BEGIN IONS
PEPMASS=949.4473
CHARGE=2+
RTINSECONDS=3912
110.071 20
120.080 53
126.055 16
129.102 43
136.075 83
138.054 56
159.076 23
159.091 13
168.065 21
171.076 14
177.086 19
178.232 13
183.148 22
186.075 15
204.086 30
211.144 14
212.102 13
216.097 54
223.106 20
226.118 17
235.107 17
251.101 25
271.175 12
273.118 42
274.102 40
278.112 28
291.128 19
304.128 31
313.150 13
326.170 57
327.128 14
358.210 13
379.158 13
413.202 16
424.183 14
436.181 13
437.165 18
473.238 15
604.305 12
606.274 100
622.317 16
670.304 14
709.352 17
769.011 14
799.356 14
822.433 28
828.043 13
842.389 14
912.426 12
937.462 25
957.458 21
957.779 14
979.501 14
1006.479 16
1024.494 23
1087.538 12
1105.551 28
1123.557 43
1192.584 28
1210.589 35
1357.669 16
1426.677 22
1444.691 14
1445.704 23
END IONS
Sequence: KAASTYSIDSVSFSYNTG
Estimated probability: 0.99
Cleavages seen: 13 of 17; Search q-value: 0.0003; From protein: Lysosome-associated membrane glycoprotein 2 (LAMP2, P13473); Location: 104-121; Protein's organism: Homo sapiens
Ion assignments: immonium Y 136.075, internal-NT 216.097, immonium F 120.080, b11 1123.557, y3-H2O 273.118, y3-NH3 274.102, b12 1210.589, internal-YN 278.112, b8 822.433, b11-H2O 1105.551, b12-H2O 1192.584, b9 937.462, internal-YS 251.101, b14+i 1445.704, y2-H2O 159.076, b10 1024.494, b14-H2O 1426.677, internal-YS-CO 223.106, y2 177.086, y3 291.128, y4-NH3 437.165, b7 709.352, internal-SF 235.107, b13 1357.669, b6 622.317, b10-H2O 1006.479, b14 1444.691, y4-H2O 436.181, b4 358.210, internal-YNT 379.158, b3 271.175, b6-H2O 604.305

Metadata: The sample was sourced from Homo sapiens. Digestion enzyme: none used. Instrument and fragmentation method: LTQ Orbitrap, HCD.